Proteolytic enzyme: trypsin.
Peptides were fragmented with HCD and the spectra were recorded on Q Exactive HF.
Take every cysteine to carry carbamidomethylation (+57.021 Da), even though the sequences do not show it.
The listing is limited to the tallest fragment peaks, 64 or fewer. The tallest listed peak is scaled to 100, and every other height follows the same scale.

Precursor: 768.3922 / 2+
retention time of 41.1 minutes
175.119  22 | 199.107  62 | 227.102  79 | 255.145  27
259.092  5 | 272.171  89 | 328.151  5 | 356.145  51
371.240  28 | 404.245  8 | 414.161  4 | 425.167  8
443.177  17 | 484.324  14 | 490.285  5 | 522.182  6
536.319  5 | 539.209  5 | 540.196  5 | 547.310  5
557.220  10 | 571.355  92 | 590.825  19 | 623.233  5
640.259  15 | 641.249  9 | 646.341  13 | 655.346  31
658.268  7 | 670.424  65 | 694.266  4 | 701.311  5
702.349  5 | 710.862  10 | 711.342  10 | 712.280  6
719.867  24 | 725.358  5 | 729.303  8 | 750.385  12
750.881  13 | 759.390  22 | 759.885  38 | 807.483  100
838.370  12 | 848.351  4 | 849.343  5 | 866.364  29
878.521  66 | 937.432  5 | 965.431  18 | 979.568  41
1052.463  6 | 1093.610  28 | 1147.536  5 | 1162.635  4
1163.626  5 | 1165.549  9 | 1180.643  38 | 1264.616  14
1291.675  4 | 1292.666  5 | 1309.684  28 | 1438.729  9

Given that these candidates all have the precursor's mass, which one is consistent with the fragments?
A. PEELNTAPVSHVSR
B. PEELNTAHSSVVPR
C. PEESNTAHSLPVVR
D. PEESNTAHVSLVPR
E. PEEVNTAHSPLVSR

Selected: D, PEESNTAHVSLVPR.

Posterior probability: 0.99
Ion assignments: [(175.119, "y1"), (272.171, "y2"), (371.240, "y3"), (484.324, "y4"), (571.355, "y5"), (670.424, "y6"), (807.483, "y7"), (404.245, "y7(2+)"), (878.521, "y8"), (979.568, "y9"), (490.285, "y9(2+)"), (1093.610, "y10"), (547.310, "y10(2+)"), (1180.643, "y11"), (590.825, "y11(2+)"), (1309.684, "y12"), (655.346, "y12(2+)"), (1438.729, "y13"), (719.867, "y13(2+)"), (227.102, "b2"), (356.145, "b3"), (443.177, "b4"), (557.220, "b5"), (658.268, "b6"), (729.303, "b7"), (866.364, "b8"), (965.431, "b9"), (1052.463, "b10"), (1165.549, "b11"), (1264.616, "b12"), (255.145, "y2-NH3"), (1162.635, "y11-H2O"), (1163.626, "y11-NH3"), (1291.675, "y12-H2O"), (1292.666, "y12-NH3"), (646.341, "y12-H2O(2+)"), (710.862, "y13-H2O(2+)"), (425.167, "b4-H2O"), (539.209, "b5-H2O"), (540.196, "b5-NH3"), (640.259, "b6-H2O"), (712.280, "b7-NH3"), (848.351, "b8-H2O"), (849.343, "b8-NH3"), (1147.536, "b11-H2O"), (199.107, "a2"), (328.151, "a3"), (701.311, "a7"), (838.370, "a8"), (937.432, "a9"), (759.390, "prec-H2O(2+)"), (759.885, "prec-NH3(2+)"), (259.092, "internal EE")]